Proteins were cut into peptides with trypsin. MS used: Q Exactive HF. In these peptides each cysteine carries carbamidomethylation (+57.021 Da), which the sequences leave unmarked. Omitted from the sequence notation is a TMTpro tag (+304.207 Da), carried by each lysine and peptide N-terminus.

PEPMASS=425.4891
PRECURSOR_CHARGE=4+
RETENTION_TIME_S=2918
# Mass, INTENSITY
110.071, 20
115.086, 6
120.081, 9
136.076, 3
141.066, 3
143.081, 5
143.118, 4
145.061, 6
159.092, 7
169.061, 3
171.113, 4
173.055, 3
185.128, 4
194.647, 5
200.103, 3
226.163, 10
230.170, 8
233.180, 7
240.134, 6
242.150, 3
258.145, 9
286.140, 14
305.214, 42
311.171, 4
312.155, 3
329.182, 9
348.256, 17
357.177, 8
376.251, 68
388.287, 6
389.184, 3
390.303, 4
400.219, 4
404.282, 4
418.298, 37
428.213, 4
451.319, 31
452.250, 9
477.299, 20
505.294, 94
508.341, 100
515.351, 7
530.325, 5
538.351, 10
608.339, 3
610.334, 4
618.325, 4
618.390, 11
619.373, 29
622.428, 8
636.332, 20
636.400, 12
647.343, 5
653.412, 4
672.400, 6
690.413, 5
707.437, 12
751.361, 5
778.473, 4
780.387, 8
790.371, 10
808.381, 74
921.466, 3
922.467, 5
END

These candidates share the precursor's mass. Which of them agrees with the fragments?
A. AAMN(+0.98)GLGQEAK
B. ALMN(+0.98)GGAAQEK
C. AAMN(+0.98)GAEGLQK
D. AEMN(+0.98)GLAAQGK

AEMN(+0.98)GLAAQGK, labeled D.

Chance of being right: 0.99
Interpreted peaks: int(AA-CO) 115.086; int(AA) 143.081; int(GL-CO) 143.118; int(N(+0.98)G-CO) 145.061; int(GL) 171.113; int(N(+0.98)G) 173.055; int(LA) 185.128; int(AQ) 200.103; y1++ 226.163; int(GLA) 242.150; int(N(+0.98)GL) 286.140; cleaved tag 305.214; a1 348.256; int(N(+0.98)GLA) 357.177; b1 376.251; y1 451.319; a2 477.299; b2 505.294; y2 508.341; a3 608.339; b3-H2O 618.325; y3-H2O 618.390; y3-NH3 619.373; b3 636.332; y3 636.400; y4-NH3 690.413; y4 707.437; b4 751.361; y5 778.473; a5 780.387; b5-H2O 790.371; b5 808.381; b6 921.466